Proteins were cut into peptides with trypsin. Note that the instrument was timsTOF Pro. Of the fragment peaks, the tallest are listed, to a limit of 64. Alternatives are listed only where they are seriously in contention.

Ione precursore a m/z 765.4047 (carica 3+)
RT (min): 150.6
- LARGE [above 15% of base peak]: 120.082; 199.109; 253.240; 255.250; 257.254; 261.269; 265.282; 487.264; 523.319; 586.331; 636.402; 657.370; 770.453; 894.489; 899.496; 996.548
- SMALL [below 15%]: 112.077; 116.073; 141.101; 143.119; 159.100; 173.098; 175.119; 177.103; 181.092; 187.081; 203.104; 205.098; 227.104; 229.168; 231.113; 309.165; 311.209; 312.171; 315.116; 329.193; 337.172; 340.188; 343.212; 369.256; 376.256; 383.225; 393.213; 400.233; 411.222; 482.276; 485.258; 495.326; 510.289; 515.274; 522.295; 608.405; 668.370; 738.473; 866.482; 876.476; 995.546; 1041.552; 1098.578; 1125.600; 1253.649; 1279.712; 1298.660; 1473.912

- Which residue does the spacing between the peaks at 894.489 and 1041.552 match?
  The separation is 147.063, consistent with phenylalanine (F) at residue mass 147.068.

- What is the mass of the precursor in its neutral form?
  2293.192 Da. Working: subtract the proton mass 1.00728 from the m/z, then multiply by 3.

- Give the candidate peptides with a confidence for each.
  (tmtpro)-AFLEEFGAEPELAVSAPGR
P(correct): 99%
Competing matches: none in contention

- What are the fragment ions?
  175.119 = y1, 329.193 = y3, 400.233 = y4, 487.264 = y5, 586.331 = y6, 657.370 = y7, 770.453 = y8, 899.496 = y9, 996.548 = y10, 1125.600 = y11, 1253.649 = y13, 376.256 = b1, 523.319 = b2, 636.402 = b3, 894.489 = b5, 1041.552 = b6, 1098.578 = b7, 1298.660 = b9, 876.476 = b5-H2O, 495.326 = a2, 608.405 = a3, 177.103 = int. FG-CO, 199.109 = int. EP-CO, 205.098 = int. FG, 227.104 = int. EP, 340.188 = int. PEL, 411.222 = int. PELA, 510.289 = int. PELAV, 120.082 = immonium F

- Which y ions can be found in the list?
  y1, y3, y4, y5, y6, y7, y8, y9, y10, y11 and y13.

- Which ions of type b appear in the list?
  b1, b2, b3, b5, b6, b7 and b9.

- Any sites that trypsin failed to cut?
  No missed cleavages.

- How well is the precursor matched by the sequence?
  m/z (calc) = 765.4044; error = +0.3 ppm.